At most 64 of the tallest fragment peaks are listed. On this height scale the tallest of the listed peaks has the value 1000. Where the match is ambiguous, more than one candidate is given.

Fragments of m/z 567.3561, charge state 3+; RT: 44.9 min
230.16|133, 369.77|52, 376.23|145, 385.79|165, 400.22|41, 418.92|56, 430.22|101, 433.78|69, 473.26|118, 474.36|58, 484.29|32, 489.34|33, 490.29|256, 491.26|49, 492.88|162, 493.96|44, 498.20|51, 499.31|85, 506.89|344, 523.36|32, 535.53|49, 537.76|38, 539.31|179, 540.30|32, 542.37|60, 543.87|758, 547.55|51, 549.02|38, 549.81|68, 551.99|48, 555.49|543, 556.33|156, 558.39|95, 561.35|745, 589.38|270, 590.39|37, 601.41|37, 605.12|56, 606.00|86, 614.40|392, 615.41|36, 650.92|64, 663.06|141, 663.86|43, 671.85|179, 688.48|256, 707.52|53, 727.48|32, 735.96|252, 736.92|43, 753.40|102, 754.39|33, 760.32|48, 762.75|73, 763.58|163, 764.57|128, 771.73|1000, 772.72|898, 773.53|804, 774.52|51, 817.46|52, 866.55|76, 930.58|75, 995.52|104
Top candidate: [+229.1629]-GLVDRLEVVNK[+229.1629]
Conf.: very high
Modified residues: a TMT 6/10/11-plex tag on the N-terminus and a TMT 6/10/11-plex tag on K11
Molecular formula: C70[13C]8H136N18[15N]2O21
Calculated monoisotopic mass: 1699.0398 Da
Intensity explained: 43%
Cleavages seen: 10 of 10
Protein: Mitochondrial inner membrane m-AAA protease component AFG3L1 (Afg3l1, Q920A7)
Location: 178-188
Precursor neutral mass: 1699.046 Da
Residues the ladder does not order: none
Peak labels:
230.16|133 = unassigned, 369.77|52 = unassigned, 376.23|145 = y(1)+, 385.79|165 = b(5)++, 400.22|41 = unassigned, 418.92|56 = unassigned, 430.22|101 = unassigned, 433.78|69 = unassigned, 473.26|118 = y(2)-NH3+, 474.36|58 = unassigned, 484.29|32 = unassigned, 489.34|33 = unassigned, 490.29|256 = y(2)+, 491.26|49 = y(2)+ 13C, 492.88|162 = unassigned, 493.96|44 = unassigned, 498.20|51 = unassigned, 499.31|85 = b(3)+, 506.89|344 = b(7)++, 523.36|32 = unassigned, 535.53|49 = unassigned, 537.76|38 = unassigned, 539.31|179 = unassigned, 540.30|32 = unassigned, 542.37|60 = unassigned, 543.87|758 = y(7)++, 547.55|51 = unassigned, 549.02|38 = unassigned, 549.81|68 = unassigned, 551.99|48 = unassigned, 555.49|543 = unassigned, 556.33|156 = unassigned, 558.39|95 = unassigned, 561.35|745 = parent-H2O+++, 589.38|270 = y(3)+, 590.39|37 = y(3)+ 13C, 601.41|37 = y(8)++, 605.12|56 = unassigned, 606.00|86 = b(9)++, 614.40|392 = b(4)+, 615.41|36 = b(4)+ 13C, 650.92|64 = y(9)++, 663.06|141 = b(10)++, 663.86|43 = unassigned, 671.85|179 = unassigned, 688.48|256 = y(4)+, 707.52|53 = y(10)++, 727.48|32 = unassigned, 735.96|252 = unassigned, 736.92|43 = unassigned, 753.40|102 = b(5)-NH3+, 754.39|33 = b(5)-NH3+ 13C, 760.32|48 = unassigned, 762.75|73 = unassigned, 763.58|163 = unassigned, 764.57|128 = unassigned, 771.73|1000 = unassigned, 772.72|898 = unassigned, 773.53|804 = unassigned, 774.52|51 = unassigned, 817.46|52 = y(5)+, 866.55|76 = b(6)-NH3+, 930.58|75 = y(6)+, 995.52|104 = b(7)-NH3+

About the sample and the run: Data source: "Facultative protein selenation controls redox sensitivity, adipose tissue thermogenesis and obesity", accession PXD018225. Source organism: Mus musculus. Proteolytic enzyme: trypsin. Instrument: LTQ Orbitrap Velos, CID. The fragment scans are low resolution (about ±0.5 m/z).